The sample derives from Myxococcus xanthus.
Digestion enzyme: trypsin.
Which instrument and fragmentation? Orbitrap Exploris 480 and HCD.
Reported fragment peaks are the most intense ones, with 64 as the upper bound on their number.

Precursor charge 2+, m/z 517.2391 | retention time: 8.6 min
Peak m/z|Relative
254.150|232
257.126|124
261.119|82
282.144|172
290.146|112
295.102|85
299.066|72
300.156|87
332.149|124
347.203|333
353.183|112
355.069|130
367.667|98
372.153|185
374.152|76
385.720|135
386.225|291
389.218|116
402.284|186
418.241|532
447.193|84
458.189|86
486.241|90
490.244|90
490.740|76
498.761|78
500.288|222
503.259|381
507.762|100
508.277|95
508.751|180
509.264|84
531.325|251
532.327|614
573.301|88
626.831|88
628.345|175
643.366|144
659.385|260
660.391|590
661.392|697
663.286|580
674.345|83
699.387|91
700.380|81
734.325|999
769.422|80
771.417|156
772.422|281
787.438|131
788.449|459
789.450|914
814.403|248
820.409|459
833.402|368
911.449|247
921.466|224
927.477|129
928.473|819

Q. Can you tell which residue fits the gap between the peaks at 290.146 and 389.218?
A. The distance between the peaks is 99.072, which fits the residue mass of valine (V), 99.068.

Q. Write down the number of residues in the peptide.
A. Peptide length = 9 residues.

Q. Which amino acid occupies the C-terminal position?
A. Arginine, symbol R.

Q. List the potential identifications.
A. EAVAC(+57.02)NVDR (0.99)

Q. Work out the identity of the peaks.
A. b3-H2O = 282.144, y2 = 290.146, b3 = 300.156, y5(2+) = 332.149, b4-H2O = 353.183, y6(2+) = 367.667, internal C(+57.02)NV = 374.152, y3 = 389.218, y4 = 503.259, y5 = 663.286, y6 = 734.325, y7 = 833.402
Apparently also in the isolation window: NEQQLATAR, charge 2, m/z 515.77; its peaks: y3 = 347.203, b3 = 372.153, y4 = 418.241, y5 = 531.325, y6 = 659.385